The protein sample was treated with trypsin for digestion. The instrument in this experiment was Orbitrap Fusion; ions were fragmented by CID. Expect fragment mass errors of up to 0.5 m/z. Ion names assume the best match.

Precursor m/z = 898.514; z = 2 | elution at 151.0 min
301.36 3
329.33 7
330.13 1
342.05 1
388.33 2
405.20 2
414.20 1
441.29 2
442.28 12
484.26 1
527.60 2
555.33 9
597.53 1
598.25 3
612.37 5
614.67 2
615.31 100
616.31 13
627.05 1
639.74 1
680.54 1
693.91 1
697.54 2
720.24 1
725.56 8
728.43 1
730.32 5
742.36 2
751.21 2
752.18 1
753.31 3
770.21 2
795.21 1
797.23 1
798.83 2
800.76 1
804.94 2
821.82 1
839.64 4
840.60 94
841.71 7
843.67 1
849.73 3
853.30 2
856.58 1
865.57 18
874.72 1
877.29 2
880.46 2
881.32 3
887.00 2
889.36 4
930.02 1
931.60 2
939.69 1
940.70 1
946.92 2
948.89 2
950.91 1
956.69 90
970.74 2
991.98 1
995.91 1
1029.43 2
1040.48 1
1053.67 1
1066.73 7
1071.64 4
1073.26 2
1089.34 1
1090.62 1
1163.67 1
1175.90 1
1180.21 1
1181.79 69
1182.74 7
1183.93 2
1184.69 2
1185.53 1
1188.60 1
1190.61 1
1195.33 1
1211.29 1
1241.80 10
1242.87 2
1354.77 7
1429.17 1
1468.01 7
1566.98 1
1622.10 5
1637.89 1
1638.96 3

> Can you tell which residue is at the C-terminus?
Arginine (R).

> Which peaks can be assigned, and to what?
301.36: a1; 329.33: b1; 442.28: b2; 555.33: b3; 615.31: y5; 616.31: y5+i; 697.54: a5; 725.56: b5; 730.32: y6; 840.60: b6; 841.71: b6+i; 956.69: y8; 1066.73: b8; 1071.64: y9; 1181.79: b9; 1182.74: b9+i; 1241.80: y11; 1242.87: y11+i; 1354.77: y12; 1468.01: y13; 1622.10: b13

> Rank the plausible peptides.
[TMT6plex]-VLLGLDPEDPLMVR (prob. 0.99)

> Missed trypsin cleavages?
No.

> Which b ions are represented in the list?
b1, b2, b3, b5, b6, b8, b9 and b13.